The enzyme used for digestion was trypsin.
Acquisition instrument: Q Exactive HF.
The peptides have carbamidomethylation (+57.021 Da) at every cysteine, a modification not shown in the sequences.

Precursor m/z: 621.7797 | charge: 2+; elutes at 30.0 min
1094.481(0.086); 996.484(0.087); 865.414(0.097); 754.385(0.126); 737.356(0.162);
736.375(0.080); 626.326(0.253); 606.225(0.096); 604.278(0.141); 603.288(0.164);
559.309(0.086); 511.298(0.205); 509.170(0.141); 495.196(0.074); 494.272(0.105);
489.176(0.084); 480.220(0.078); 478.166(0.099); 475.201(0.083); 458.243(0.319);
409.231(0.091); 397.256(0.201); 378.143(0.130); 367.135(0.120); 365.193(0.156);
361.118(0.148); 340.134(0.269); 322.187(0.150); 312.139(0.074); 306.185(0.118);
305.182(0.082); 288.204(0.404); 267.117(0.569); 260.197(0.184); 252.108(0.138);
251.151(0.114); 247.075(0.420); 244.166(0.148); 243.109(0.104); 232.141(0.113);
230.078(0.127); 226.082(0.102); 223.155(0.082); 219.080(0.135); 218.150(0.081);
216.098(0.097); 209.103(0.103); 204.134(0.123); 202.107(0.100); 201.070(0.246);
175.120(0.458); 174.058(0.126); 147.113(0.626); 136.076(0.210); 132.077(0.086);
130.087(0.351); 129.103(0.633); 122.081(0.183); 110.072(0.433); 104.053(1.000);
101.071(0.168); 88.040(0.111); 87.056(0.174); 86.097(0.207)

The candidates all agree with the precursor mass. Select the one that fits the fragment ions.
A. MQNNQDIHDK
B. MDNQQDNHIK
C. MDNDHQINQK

MDNQQDNHIK, listed as B. For the b and y ions, the match counts are 1 for A, 10 for B and 4 for C.

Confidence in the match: 0.99
Labelled peaks:
imm. L/I 86.097
imm. N 87.056
imm. D 88.040
imm. Q 101.071
imm. M 104.053
imm. H 110.072
y1-H2O 129.103
y1-NH3 130.087
y1 147.113
a2 219.080
internal HI-CO 223.155
internal DN 230.078
internal NQ 243.109
b2 247.075
internal HI 251.151
internal NH 252.108
y2 260.197
b3 361.118
internal NHI 365.193
internal DNH 367.135
y3 397.256
internal DNHI 480.220
b4 489.176
y4-NH3 494.272
internal QDNH 495.196
y4 511.298
y5 626.326
y6-H2O 736.375
y6-NH3 737.356
y6 754.385
y7-NH3 865.414
y8 996.484
y9-NH3 1094.481